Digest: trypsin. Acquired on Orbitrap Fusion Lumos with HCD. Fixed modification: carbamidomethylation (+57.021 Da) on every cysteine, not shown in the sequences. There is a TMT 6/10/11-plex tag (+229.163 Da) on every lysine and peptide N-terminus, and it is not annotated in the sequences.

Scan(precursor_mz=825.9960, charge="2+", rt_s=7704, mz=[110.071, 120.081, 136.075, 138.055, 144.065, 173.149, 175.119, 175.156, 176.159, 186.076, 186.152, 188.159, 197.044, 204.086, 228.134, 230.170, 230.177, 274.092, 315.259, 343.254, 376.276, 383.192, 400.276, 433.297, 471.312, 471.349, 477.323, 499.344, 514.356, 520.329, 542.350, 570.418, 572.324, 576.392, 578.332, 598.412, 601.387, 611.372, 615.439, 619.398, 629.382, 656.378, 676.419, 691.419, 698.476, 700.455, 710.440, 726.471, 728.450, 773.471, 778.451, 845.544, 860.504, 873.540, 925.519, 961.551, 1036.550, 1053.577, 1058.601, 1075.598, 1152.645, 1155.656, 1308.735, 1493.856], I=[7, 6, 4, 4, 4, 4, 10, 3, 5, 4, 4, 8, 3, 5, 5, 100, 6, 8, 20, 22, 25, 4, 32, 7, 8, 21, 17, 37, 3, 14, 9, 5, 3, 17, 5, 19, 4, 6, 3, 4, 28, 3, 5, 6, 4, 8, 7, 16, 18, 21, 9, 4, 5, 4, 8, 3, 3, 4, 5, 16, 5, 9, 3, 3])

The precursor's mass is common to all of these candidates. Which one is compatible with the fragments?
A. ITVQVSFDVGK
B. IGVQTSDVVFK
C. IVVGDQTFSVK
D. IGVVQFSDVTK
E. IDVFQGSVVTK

Answer: D
Matches among the b and y ions: 4 for A, 7 for B, 5 for C, 16 for D and 6 for E.

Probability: 0.99
What each peak is: 230.170 (whole tag); 499.344 (b3+); 400.276 (b2+); 376.276 (y1+); 343.254 (b1+); 471.349 (a3+); 315.259 (a1+); 598.412 (b4+); 477.323 (y2+); 576.392 (y3+); 726.471 (b5+); 1075.598 (b8+); 778.451 (y5+); 925.519 (y6+); 691.419 (y4+); 120.081 (Imm-F); 228.134 (internal VQ); 570.418 (a4+); 1152.645 (y8+); 1053.577 (y7+); 698.476 (a5+); 845.544 (a6+); 873.540 (b6+); 1036.550 (y7-NH3+); 1308.735 (y10+)